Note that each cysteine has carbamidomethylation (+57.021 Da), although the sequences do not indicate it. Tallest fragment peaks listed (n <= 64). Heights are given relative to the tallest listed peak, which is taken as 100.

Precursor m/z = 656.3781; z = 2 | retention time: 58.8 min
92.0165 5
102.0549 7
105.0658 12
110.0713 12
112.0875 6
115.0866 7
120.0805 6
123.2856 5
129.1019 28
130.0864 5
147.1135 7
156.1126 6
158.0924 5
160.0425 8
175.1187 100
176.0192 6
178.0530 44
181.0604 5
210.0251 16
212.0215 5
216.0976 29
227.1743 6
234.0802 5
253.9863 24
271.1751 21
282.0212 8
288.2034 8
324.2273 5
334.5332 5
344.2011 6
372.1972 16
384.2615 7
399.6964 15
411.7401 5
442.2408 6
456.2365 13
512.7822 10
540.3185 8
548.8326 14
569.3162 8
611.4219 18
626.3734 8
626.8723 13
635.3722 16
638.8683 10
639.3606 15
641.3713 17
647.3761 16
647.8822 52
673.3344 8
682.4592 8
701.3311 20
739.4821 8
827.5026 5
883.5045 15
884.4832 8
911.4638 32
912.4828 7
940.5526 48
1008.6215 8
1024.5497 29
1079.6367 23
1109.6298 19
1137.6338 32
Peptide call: SQRGGSGAPILLR - 99%
Calculated mass: 1310.7419 Da | Share of listed intensity explained: 55% | Cleavages seen: 9 of 12 | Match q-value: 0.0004 | Measured neutral mass: 1310.742 Da | Cleavage: one end was not made by the enzyme | Stretches of unproven order: S1-Q2, G4-S6
What each peak is:
112.0875 immonium R-NH3
158.0924 y1-NH3
175.1187 y1
216.0976 b2
227.1743 int. IL
271.1751 y2-NH3
288.2034 y2
324.2273 int. PIL
344.2011 a3
372.1972 b3
384.2615 y3-NH3
399.6964 b9 2+
456.2365 b10 2+
512.7822 b11 2+
540.3185 y11-NH3 2+
548.8326 y11 2+
569.3162 b12 2+
611.4219 y5
647.3761 precursor-H2O 2+
673.3344 a8
682.4592 y6
701.3311 b8
739.4821 y7
911.4638 b10
940.5526 y10
1024.5497 b11
1079.6367 y11-NH3
1137.6338 b12

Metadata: The study covers Homo sapiens and Mus musculus. The proteins were cleaved with trypsin. Instrument of acquisition: Q Exactive.